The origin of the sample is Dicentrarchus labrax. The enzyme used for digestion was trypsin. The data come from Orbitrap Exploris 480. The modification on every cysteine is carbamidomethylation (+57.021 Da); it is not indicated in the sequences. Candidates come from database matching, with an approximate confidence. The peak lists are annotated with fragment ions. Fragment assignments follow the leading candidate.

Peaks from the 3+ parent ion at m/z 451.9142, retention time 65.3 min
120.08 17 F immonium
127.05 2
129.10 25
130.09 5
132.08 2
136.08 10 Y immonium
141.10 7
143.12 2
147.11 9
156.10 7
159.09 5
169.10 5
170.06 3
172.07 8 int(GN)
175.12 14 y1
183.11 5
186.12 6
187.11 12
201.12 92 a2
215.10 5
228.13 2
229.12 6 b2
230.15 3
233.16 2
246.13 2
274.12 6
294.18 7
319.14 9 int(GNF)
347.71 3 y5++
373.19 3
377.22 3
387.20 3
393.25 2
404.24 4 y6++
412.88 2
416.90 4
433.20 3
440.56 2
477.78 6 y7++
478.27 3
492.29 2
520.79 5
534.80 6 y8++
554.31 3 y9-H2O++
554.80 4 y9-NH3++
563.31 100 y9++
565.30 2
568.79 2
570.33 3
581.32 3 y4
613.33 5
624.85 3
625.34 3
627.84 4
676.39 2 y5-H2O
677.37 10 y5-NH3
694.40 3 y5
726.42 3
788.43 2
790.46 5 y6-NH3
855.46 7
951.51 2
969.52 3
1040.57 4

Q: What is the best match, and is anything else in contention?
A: DIGNFLLSYRR (prob. 99%)

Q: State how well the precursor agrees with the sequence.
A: With a calculated m/z of 451.9140, the error comes to +0.5 ppm.